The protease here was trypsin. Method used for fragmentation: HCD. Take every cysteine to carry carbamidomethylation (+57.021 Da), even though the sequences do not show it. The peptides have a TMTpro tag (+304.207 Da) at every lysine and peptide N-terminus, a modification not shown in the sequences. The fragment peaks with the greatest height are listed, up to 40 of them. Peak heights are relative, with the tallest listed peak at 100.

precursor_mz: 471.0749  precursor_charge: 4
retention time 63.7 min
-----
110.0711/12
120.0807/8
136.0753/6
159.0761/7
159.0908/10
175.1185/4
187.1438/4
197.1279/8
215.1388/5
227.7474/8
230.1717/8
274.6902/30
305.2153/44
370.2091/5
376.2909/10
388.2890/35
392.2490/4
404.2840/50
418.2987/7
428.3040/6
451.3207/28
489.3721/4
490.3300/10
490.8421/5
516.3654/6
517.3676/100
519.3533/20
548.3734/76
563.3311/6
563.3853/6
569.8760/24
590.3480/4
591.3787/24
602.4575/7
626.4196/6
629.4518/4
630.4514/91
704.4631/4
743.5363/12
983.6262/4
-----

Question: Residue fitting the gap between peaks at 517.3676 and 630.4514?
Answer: The gap equals 113.0838 and corresponds to leucine or isoleucine (L/I), which has a residue mass of 113.0841.

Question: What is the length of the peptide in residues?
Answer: Number of residues: 9.

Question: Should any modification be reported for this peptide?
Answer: No, none to report.

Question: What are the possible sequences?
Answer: VLLLTGKPK
Confidence: 99%

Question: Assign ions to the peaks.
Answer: 451.3207 = y1+; 548.3734 = y2+; 274.6902 = y2++; 490.8421 = y3++; 519.3533 = y4++; 569.8760 = y5++; 626.4196 = y6++; 404.2840 = b1+; 517.3676 = b2+; 630.4514 = b3+; 743.5363 = b4+; 376.2909 = a1+; 489.3721 = a2+; 602.4575 = a3+; 159.0761 = TG internal; 187.1438 = LT-CO internal; 197.1279 = LT-H2O internal; 215.1388 = LT internal; 490.3300 = GK internal; 591.3787 = TGK internal; 704.4631 = LTGK internal; 305.2153 = tag ion

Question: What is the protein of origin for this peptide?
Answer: Sister chromatid cohesion protein PDS5 homolog A (PDS5A, Q29RF7), residues 1128 to 1136.